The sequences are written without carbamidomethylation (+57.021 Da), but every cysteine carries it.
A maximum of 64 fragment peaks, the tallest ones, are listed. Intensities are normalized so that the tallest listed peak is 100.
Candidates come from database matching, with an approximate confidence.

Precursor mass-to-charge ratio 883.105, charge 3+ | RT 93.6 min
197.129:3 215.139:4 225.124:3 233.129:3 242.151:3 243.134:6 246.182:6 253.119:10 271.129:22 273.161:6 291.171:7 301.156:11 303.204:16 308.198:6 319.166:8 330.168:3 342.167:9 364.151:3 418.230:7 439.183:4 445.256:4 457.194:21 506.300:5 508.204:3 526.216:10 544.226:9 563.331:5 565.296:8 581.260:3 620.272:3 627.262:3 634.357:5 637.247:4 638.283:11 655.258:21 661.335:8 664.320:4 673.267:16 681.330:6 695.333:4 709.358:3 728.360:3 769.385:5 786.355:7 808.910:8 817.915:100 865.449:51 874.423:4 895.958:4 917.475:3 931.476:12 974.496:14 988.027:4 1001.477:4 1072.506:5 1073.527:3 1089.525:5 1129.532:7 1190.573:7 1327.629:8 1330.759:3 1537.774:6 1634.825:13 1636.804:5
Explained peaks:
- internal-VP, 197.129
- internal-IAG, 242.151
- a2, 243.134
- y2, 246.182
- b2-H2O, 253.119
- b2, 271.129
- internal-PPI, 308.198
- internal-SEI, 330.168
- b3, 342.167
- b4-H2O, 439.183
- internal-PPIH, 445.256
- b4, 457.194
- y4, 506.300
- b5-H2O, 526.216
- b5, 544.226
- y6, 634.357
- b6-H2O, 655.258
- internal-PPIHTD, 661.335
- y13²⁺, 664.320
- b6, 673.267
- y15²⁺, 769.385
- b7, 786.355
- y16-H2O²⁺, 808.910
- y16²⁺, 817.915
- y18²⁺, 895.958
- y9, 917.475
- y19²⁺, 931.476
- y10, 974.496
- y20²⁺, 988.027
- y11-NH3, 1072.506
- y11, 1089.525
- y12, 1190.573
- y13, 1327.629
- y15, 1537.774
- y16, 1634.825
Plausible peptides:
1) (+42.01)-LDADSEIAGVPPIHTDGPGEAGPYVK (prob. 0.90)
Modified residues: acetylation on the N-terminus
Calculated mass: 2646.2813 Da
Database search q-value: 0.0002
Neutral mass: 2646.293 Da
Residues whose order the peaks leave open: L1-D2, G9-V10, P12-I13, P18-E20, A21-G22, P23-Y24, V25-K26

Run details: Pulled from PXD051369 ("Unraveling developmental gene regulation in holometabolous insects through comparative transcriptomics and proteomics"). The sample under study is from Bombyx mori. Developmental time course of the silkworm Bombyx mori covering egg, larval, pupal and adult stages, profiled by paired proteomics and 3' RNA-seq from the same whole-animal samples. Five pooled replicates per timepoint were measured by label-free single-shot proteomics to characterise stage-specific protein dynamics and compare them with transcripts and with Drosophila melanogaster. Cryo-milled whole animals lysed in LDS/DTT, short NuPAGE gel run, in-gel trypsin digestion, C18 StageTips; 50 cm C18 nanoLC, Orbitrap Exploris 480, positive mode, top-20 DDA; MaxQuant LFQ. Digestion of the proteins employed trypsin. Spectra were recorded on Orbitrap Exploris 480 using HCD fragmentation.